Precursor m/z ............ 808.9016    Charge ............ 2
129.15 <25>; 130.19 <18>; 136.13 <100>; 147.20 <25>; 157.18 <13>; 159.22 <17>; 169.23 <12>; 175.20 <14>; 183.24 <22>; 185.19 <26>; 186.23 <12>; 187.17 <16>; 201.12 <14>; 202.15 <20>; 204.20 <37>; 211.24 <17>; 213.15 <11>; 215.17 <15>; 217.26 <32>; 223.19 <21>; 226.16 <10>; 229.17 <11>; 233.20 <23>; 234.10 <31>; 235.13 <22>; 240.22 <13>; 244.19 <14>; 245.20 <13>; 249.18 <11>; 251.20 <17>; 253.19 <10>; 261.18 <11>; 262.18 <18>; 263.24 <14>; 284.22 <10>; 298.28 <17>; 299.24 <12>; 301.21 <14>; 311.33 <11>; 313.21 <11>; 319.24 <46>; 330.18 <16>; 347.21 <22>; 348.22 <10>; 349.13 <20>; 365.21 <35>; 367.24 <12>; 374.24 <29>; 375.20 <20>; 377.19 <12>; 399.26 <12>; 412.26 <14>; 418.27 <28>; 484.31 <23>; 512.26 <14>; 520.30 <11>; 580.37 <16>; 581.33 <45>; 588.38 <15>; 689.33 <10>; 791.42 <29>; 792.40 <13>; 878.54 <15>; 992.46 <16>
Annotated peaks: 129.15 [y1-H2O]; 147.20 [y1]; 187.17 [y2-NH3]; 204.20 [y2]; 223.19 [a2]; 233.20 [b2-H2O]; 251.20 [b2]; 301.21 [y3-H2O]; 319.24 [y3]; 347.21 [b3-H2O]; 365.21 [b3]; 418.27 [y4]; 484.31 [a4]; 512.26 [b4]; 581.33 [y5]; 791.42 [y7]; 792.40 [y7 isotope]; 878.54 [y8]; 992.46 [y9]
Assignment: YSNFINSPIYVN[Deamidated]GK [confident]
Molecular formula: C75H109N17O23 | Calculated monoisotopic mass: 1615.7882 Da | Share of listed intensity explained: 37% | Bond coverage: 11 of 13 | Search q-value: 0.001 | Protein match: Heat shock protein 75 kDa, mitochondrial (LOC550968, A0A7M7RA97) | Position in protein: 273-286 | Taxon: Apis mellifera | Order not shown by the fragments: Y1-S2, P8-I9

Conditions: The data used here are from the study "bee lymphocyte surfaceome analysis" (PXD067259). Organism: Apis mellifera. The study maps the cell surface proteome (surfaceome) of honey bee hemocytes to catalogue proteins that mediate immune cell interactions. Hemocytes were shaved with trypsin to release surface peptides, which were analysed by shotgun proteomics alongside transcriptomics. Experimental condition: material: hemocytes; extract: cell-surface tryptic shaving peptides. The protein sample was treated with trypsin for digestion. Fragment spectra were generated by HCD and measured on Orbitrap Exploris 240. Fragments were measured at unit resolution, so match them within 0.5 m/z.